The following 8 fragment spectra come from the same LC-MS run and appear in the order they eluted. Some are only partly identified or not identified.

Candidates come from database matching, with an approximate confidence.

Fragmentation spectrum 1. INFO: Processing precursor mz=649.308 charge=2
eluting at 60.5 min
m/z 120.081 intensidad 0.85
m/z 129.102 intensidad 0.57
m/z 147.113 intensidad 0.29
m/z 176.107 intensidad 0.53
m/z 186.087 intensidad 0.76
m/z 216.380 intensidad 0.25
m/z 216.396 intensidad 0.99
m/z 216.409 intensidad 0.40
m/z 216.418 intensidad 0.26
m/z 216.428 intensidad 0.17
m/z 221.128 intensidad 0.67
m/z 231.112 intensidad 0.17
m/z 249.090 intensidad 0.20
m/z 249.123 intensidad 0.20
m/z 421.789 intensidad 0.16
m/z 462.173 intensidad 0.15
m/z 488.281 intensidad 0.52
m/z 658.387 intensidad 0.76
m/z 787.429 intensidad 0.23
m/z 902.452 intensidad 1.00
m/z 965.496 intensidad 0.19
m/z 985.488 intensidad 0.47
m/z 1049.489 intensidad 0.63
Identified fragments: 147.113 y1+ +K; 488.281 y5+; 658.387 y7+ +GL; 787.429 y8+ +E; 902.452 y9+ +D; 1049.489 y10+ +M[Oxidation]; 249.123 b2+ +FT; 129.102 y1-H2O+; 985.488 y10-CH4SO+; 231.112 b2-H2O+; 221.128 a2+; 186.087 internal NA; 249.090 internal TM[Oxidation]; 120.081 Imm-F
Sequence: FTM[Oxidation]DEGLGNAVK - very strong, 99%

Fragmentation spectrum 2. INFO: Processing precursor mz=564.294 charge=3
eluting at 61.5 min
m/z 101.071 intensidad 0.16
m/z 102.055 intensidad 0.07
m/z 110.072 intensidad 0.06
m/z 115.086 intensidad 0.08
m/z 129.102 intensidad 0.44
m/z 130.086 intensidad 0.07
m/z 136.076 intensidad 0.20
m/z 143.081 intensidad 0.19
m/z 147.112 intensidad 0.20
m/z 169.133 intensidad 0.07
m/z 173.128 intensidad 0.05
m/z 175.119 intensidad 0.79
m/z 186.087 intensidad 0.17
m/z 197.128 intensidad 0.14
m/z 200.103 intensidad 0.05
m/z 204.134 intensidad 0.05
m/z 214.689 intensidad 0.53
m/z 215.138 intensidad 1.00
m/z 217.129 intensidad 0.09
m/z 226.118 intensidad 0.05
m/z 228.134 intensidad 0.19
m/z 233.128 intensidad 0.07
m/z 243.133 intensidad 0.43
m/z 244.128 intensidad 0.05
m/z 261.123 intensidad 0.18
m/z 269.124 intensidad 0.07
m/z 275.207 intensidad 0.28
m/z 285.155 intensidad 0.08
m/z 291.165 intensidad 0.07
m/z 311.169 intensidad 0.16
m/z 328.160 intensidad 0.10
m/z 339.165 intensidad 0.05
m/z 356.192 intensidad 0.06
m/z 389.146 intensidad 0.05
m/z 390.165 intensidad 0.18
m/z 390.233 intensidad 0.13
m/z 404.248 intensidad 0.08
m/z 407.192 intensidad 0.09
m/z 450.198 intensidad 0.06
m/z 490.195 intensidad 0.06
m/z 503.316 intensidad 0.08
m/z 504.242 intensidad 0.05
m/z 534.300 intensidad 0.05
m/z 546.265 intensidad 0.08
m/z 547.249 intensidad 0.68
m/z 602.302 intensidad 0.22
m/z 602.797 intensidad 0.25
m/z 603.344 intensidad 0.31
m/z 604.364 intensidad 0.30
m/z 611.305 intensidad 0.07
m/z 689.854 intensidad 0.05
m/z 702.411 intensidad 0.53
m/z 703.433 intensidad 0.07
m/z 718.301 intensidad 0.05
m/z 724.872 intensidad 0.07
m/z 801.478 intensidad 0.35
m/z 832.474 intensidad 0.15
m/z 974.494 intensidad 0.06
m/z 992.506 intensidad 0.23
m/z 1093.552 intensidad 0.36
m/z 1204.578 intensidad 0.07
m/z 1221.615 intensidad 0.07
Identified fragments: 147.112 y1+ +K; 275.207 y2+ +K; 390.233 y3+ +D; 503.316 y4+ +L; 604.364 y5+ +T; 703.433 y6+ +V; 832.474 y7+ +E; 992.506 y8+ +C[Carbamidomethyl]; 1093.552 y9+ +T; 1221.615 y10+ +Q; 611.305 y10++; 724.872 y13++ +AGV; 243.133 b2+ +LE; 129.102 y1-H2O+; 130.086 y1-NH3+; 974.494 y8-H2O+; 1204.578 y10-NH3+; 602.302 y10-H2O++; 602.797 y10-NH3++; 215.138 a2+; 228.134 internal AGV; 285.155 internal GVQ; 356.192 internal AGVQ; 389.146 internal C[Carbamidomethyl]EV; 490.195 internal TC[Carbamidomethyl]EV; 101.071 Imm-Q; 102.055 Imm-E
Sequence: LEAGVQTC[Carbamidomethyl]EVTLDKK - very strong, 99%

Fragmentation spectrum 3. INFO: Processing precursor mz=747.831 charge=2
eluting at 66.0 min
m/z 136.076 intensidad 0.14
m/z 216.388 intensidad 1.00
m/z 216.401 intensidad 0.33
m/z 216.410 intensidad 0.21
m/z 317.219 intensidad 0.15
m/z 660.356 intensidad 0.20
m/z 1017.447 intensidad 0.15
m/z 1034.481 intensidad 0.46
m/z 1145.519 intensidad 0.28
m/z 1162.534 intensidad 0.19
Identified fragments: 317.219 y3+ +GLK; 660.356 y6+ +DVE; 1034.481 y9+ +NME; 1162.534 y10+ +Q; 1017.447 y9-NH3+; 1145.519 y10-NH3+
Sequence: NAM[Oxidation]QNMEDVEGLK - strong, 90%

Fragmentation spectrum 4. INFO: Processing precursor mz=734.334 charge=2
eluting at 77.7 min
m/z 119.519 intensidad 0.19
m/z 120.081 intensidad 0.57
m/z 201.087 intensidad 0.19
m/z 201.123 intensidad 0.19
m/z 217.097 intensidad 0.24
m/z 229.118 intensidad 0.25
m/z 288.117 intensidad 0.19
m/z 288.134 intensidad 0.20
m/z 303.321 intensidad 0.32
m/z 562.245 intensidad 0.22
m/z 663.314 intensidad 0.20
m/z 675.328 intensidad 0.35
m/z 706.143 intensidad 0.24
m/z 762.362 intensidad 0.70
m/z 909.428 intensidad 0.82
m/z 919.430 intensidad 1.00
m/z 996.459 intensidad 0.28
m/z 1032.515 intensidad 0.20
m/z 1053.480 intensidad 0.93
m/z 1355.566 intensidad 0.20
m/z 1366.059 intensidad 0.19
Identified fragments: 562.245 y4+; 675.328 y5+ +I; 762.362 y6+ +S; 909.428 y7+ +F; 996.459 y8+ +S; 1053.480 y9+ +G; 229.118 b2+ +LD; 201.123 a2+; 120.081 Imm-F
Sequence: LDGEGSFSIEEER - very strong, 99%

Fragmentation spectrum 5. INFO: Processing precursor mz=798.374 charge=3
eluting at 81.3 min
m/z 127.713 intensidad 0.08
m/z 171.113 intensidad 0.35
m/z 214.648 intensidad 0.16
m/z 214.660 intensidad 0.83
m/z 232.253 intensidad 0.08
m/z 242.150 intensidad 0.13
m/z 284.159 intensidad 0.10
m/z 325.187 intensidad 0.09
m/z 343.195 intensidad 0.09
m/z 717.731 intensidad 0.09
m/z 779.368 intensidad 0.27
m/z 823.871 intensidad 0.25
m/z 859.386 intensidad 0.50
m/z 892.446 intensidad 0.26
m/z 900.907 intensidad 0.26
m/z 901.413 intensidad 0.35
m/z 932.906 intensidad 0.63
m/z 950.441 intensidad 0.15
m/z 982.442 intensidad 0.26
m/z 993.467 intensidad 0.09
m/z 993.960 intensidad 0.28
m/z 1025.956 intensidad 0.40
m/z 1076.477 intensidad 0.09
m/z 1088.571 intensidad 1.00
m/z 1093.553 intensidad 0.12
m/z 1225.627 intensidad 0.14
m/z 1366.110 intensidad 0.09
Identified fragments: 779.368 y7+; 892.446 y8+ +L; 1088.571 y10+ +PV; 1225.627 y11+ +H; 823.871 y14++ +C[Carbamidomethyl]C[Carbamidomethyl]T; 859.386 y15++ +A; 932.906 y16++ +M[Oxidation]; 982.442 y17++ +V; 1025.956 y18++ +S; 1076.477 y19++ +T; 171.113 b2+ +LG; 242.150 b3+ +A; 343.195 b4+ +T; 900.907 y16-CH4SO++; 950.441 y17-CH4SO++; 993.960 y18-CH4SO++; 325.187 b4-H2O+; 901.413 y16-CH4SO++ 13C
Sequence: LGATSVM[Oxidation]AC[Carbamidomethyl]C[Carbamidomethyl]THPVLSGPAYER - very strong, 99%

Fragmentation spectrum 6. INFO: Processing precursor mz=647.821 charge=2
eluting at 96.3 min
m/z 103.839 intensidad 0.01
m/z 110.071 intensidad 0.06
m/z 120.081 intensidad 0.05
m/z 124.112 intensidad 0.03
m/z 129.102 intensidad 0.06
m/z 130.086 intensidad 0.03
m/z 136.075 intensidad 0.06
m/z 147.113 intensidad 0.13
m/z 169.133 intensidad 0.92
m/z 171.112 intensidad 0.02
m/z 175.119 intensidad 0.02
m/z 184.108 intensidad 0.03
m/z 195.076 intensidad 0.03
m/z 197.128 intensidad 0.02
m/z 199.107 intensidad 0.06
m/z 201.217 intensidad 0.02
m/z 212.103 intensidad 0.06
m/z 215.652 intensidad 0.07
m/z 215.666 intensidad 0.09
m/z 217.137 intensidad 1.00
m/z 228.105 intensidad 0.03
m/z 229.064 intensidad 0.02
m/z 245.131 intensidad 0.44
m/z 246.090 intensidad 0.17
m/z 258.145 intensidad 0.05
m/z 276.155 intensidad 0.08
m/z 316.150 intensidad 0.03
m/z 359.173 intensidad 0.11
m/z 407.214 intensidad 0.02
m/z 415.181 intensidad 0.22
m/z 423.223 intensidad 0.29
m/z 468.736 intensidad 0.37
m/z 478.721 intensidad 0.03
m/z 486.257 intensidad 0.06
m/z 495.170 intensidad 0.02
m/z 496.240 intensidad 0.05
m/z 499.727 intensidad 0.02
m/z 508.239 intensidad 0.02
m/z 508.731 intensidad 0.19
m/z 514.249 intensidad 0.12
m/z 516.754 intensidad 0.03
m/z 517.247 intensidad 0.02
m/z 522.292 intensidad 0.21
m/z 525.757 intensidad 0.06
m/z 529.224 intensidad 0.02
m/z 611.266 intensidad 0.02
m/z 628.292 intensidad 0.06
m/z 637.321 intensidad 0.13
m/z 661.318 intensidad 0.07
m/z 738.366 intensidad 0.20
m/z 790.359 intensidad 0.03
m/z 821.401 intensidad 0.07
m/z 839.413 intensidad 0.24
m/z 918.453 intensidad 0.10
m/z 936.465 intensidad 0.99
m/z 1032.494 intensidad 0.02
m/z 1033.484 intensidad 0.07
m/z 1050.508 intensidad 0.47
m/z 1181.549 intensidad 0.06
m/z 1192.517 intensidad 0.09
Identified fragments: 147.113 y1+ +K; 276.155 y2+ +E; 423.223 y3+ +F; 522.292 y4+ +V; 637.321 y5+ +D; 738.366 y6+ +T; 839.413 y7+ +T; 936.465 y8+ +P; 468.736 y8++; 1050.508 y9+ +N; 525.757 y9++; 1181.549 y10+ +M; 245.131 b2+ +LM; 359.173 b3+ +N; 129.102 y1-H2O+; 130.086 y1-NH3+; 258.145 y2-H2O+; 821.401 y7-H2O+; 918.453 y8-H2O+; 1032.494 y9-H2O+; 1033.484 y9-NH3+; 516.754 y9-H2O++; 517.247 y9-NH3++; 217.137 a2+; 171.112 internal PT-CO; 184.108 internal NP-CO; 199.107 internal PT; 212.103 internal NP; 246.090 internal MN; 316.150 internal TDV; 415.181 internal PTTD; 514.249 internal PTTDV; 661.318 internal PTTDVF; 120.081 Imm-F
Sequence: LMNPTTDVFEK - moderate, 80%; alternatively IMNPTTDVFEK - very weak, 20%

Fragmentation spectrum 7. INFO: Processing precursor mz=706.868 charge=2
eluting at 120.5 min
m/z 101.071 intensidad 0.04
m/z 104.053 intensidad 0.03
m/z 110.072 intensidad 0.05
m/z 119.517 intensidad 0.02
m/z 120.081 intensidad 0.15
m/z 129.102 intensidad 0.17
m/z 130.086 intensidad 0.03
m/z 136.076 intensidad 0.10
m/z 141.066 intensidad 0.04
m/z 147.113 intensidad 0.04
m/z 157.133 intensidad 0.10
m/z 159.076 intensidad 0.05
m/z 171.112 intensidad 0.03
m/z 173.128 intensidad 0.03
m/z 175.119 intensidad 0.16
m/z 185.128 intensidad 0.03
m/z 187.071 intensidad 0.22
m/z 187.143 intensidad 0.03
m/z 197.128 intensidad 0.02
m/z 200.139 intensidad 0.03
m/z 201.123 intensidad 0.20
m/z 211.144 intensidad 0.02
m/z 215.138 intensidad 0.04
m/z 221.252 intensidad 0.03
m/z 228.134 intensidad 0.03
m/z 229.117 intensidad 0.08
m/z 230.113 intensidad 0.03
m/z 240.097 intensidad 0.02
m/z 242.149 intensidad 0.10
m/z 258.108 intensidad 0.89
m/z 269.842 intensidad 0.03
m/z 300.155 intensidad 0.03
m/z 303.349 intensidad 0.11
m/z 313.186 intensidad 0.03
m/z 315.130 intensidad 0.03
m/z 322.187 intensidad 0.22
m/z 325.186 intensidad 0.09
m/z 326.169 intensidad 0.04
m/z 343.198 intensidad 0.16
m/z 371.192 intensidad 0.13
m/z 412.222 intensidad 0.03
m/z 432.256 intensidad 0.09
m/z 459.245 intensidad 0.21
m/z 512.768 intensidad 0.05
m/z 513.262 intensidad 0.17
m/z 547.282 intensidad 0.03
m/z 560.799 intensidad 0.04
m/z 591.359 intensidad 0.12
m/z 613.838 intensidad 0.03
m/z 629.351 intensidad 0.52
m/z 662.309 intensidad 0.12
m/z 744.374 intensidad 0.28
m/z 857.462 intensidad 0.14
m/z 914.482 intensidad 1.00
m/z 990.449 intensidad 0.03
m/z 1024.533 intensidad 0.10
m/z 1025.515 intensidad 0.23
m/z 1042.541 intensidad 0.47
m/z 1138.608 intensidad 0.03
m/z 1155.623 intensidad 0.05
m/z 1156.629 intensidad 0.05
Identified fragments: 175.119 y1+ +R; 322.187 y2+ +F; 459.245 y3+ +H; 629.351 y5+ +GL; 744.374 y6+ +D; 857.462 y7+ +L; 914.482 y8+ +G; 1042.541 y9+ +Q; 1155.623 y10+ +L; 613.838 y11++ +A; 187.071 b2+ +AD; 258.108 b3+ +A; 371.192 b4+ +L; 1024.533 y9-H2O+; 1025.515 y9-NH3+; 512.768 y9-H2O++; 513.262 y9-NH3++; 1138.608 y10-NH3+; 240.097 b3-H2O+; 159.076 a2+; 230.113 a3+; 343.198 a4+; 157.133 internal AL-CO; 171.112 internal GL; 185.128 internal AL; 201.123 internal LD-CO; 229.117 internal LD; 242.149 internal LQ; 300.155 internal DAL; 313.186 internal ALQ; 101.071 Imm-Q; 110.072 Imm-H; 120.081 Imm-F; 1156.629 y10+ 13C
Sequence: ADALQGLDGLHFR - very strong, 99%

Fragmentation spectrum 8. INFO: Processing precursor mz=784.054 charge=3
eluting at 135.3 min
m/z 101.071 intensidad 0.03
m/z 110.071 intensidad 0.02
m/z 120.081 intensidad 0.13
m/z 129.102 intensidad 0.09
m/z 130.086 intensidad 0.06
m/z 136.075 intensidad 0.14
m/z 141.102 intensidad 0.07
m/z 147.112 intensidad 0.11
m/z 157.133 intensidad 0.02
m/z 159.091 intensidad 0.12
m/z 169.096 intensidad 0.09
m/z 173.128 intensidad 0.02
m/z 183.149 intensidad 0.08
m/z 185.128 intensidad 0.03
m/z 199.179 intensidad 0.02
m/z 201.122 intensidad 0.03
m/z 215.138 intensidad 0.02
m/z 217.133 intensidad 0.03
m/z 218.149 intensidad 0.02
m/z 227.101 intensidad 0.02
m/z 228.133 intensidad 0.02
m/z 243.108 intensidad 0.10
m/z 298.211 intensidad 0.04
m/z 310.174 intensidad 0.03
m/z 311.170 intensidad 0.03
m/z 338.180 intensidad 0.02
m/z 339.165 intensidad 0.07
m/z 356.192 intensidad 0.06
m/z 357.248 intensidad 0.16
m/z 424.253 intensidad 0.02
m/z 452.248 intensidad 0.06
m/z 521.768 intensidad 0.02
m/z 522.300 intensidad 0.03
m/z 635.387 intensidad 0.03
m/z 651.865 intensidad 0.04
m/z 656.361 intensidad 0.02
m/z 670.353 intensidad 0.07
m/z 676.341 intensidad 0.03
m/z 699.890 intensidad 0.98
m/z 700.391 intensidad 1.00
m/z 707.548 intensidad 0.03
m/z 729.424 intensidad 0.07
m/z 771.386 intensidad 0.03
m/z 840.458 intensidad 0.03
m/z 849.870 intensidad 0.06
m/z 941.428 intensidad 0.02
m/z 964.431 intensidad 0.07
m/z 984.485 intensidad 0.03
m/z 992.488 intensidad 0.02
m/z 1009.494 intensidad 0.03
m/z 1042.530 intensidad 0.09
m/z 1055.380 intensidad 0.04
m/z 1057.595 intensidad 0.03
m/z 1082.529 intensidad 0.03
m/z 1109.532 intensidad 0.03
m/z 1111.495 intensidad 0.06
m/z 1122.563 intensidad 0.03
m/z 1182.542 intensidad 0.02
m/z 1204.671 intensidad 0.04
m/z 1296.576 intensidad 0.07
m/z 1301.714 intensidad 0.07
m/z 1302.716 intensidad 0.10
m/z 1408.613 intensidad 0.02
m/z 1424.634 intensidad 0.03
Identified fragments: 147.112 y1+ +K; 310.174 y2+ +Y; 676.341 y5+ +THQ; 964.431 y7+ +C[Carbamidomethyl]Q; 1111.495 y8+ +F; 1182.542 y9+ +A; 1296.576 y10+ +N; 1424.634 y11+ +Q; 941.428 y15++; 243.108 b2+ +QN; 356.192 b3+ +L; 129.102 y1-H2O+; 130.086 y1-NH3+; 338.180 b3-H2O+; 339.165 b3-NH3+; 452.248 b4-NH3+; 522.300 b5-H2O+; 635.387 b6-H2O+; 101.071 a1+; 298.211 internal LLA; 110.071 Imm-H; 120.081 Imm-F; 136.075 Imm-Y; 159.091 Imm-W
Sequence: QNLLALSWQNAFC[Carbamidomethyl]QTHQYK - moderate, 75%; alternatively QNLLAISWQNAFC[Carbamidomethyl]QTHQYK - very weak, 25%

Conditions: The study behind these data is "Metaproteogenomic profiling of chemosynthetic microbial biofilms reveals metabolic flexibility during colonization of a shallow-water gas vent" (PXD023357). Conditions of this sample: organism: microbial mat metagenome (Epsilon- and Gammaproteobacteria); material: filamentous microbial biofilm; setting: shallow-water marine gas vent, about 3 m depth; extract: total protein, Laemmli buffer and urea, in-gel trypsin digest; method: label-free nanoLC-MS/MS, C18, Q Exactive HF, data-dependent acquisition. Proteins were digested with trypsin.